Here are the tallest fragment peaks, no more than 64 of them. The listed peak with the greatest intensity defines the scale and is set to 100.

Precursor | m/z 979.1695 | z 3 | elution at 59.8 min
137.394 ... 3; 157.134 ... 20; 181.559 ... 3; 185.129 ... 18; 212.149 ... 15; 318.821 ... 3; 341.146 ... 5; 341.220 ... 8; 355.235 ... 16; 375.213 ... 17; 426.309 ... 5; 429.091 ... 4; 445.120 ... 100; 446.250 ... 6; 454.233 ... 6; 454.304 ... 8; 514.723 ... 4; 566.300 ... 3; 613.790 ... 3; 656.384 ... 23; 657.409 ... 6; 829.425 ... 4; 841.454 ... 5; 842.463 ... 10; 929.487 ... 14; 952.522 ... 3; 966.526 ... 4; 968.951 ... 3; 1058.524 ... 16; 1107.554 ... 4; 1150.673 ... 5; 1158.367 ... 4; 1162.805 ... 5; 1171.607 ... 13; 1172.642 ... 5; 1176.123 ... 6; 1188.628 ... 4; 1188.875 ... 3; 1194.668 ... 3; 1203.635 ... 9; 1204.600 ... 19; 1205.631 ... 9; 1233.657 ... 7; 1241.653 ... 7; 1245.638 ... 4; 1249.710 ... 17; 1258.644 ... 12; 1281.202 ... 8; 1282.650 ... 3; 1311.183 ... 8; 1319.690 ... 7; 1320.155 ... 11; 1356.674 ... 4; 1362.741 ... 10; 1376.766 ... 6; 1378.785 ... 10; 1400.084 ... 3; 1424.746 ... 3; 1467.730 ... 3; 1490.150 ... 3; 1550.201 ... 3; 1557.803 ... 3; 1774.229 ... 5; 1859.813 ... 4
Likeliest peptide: AIIGVMVESHLVEGNQSLESGEPLAYGK(+8) (prob. 0.90)
Elemental formula: C122[13C]6H207N31[15N]2O43S
Calculated monoisotopic mass: 2934.4888 Da
Bonds covered: 13 of 27
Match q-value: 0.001
Protein: Phospho-2-dehydro-3-deoxyheptonate aldolase, Phe-sensitive (aroG, P0AB92)
Order not shown by the fragments: A1-I2, I3-G4, M6-V12, E13-Q16, G21-E22, P23-L24, G27-K28
Matched peaks:
- y2, 212.15
- y3, 375.21
- y4, 446.25
- y6, 656.38
- y8, 842.46
- y9, 929.49
- y10, 1058.52
- y11, 1171.61
- y12, 1258.64
- b2, 185.13
- b4, 355.24
- b5, 454.30
- b12, 1249.71
- b24++, 1245.64
- a2, 157.13
- a5, 426.31

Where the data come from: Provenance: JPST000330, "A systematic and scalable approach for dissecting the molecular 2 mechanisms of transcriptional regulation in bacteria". Biological source: Escherichia coli. Proteolytic enzyme: trypsin. Acquisition: HCD on LTQ Orbitrap Elite.